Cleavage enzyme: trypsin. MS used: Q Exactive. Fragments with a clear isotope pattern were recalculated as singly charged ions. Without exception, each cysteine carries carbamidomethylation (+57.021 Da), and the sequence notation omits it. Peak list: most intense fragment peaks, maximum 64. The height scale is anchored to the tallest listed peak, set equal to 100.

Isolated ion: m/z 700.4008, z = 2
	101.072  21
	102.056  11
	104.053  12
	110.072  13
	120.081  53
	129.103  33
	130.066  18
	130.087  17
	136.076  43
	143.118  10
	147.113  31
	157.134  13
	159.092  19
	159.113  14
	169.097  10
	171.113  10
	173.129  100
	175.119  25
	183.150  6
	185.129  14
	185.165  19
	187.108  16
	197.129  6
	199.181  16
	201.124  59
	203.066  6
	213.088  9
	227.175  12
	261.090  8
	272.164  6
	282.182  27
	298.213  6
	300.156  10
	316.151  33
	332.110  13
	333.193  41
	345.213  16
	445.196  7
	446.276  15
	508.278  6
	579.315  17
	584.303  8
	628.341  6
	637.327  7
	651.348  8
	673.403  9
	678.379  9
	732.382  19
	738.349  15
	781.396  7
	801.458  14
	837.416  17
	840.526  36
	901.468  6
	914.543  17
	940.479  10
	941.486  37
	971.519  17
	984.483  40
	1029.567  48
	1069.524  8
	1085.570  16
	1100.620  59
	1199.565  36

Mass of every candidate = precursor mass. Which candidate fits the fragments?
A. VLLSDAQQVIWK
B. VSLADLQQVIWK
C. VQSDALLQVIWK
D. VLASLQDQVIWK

B, namely VSLADLQQVIWK.

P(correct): 0.99
Explained peaks:
  101.072 imm. Q
  129.103 y1-18
  130.087 y1-17
  147.113 y1
  159.092 imm. W
  159.113 a2
  169.097 b2-18
  187.108 b2
  282.182 b3-18
  300.156 int LAD
  333.193 y2
  446.276 y3
  673.403 y5
  801.458 y6
  914.543 y7
  1029.567 y8
  1100.620 y9